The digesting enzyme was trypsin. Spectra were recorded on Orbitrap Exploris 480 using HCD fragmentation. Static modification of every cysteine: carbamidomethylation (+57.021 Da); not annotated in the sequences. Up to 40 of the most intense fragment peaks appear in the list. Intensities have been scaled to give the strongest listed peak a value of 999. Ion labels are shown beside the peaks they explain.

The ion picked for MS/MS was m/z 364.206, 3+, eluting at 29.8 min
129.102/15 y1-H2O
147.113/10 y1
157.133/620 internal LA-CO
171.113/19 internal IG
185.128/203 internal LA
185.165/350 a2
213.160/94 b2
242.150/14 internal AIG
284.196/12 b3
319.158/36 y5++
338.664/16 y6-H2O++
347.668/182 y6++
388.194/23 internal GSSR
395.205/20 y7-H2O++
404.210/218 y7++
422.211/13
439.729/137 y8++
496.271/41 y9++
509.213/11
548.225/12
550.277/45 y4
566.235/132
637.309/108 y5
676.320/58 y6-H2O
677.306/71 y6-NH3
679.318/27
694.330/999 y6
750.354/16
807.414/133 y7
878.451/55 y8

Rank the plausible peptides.
VLAIGSSRCK, probability 99%

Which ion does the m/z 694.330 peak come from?
The peak at m/z 694.330 is assigned to y6, which represents the last 6 residues (GSSRCK), charge 1+.